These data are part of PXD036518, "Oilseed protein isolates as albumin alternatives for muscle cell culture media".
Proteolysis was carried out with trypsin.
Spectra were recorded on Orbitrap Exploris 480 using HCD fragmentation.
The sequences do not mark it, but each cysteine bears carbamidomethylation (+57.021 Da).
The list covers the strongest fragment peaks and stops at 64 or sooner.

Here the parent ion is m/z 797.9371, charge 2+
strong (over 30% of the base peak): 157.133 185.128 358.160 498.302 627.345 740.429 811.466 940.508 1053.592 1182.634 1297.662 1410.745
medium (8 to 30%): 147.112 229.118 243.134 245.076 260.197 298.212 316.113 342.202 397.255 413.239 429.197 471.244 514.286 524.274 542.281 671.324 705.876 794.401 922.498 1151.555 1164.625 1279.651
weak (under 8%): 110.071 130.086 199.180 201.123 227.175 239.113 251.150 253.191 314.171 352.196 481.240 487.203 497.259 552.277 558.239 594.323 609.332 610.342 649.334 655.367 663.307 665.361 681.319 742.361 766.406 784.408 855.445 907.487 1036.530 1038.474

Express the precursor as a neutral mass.
The neutral mass is 1593.860 Da, from (m/z − 1.00728) × 2.

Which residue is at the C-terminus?
The residue is lysine (K).

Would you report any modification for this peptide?
No, none.

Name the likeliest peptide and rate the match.
ALLDELEALETHLK, probability 0.99

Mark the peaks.
110.071,Imm-H
130.086,y1-17
147.112,y1
157.133,a2
185.128,b2
199.180,internal LL-28
201.123,internal LD-28
227.175,internal LL
229.118,internal LD
239.113,internal TH
243.134,internal EL
245.076,internal DE
251.150,internal HL
260.197,y2
298.212,b3
314.171,internal LEA
342.202,internal LLD
352.196,internal THL
358.160,internal LDE
397.255,y3
413.239,b4
471.244,internal LLDE
481.240,internal LETH
487.203,internal DELE
498.302,y4
514.286,a5
524.274,b5-18
542.281,b5
609.332,y5-18
627.345,y5
649.334,y11^2
655.367,b6
705.876,y12^2
740.429,y6
784.408,b7
811.466,y7
855.445,b8
922.498,y8-18
940.508,y8
1053.592,y9
1164.625,y10-18
1182.634,y10
1279.651,y11-18
1297.662,y11
1410.745,y12

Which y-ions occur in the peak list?
y1, y2, y3, y4, y5, y6, y7, y8, y9, y10, y11 and y12.

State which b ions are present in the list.
b2, b3, b4, b5, b6, b7 and b8.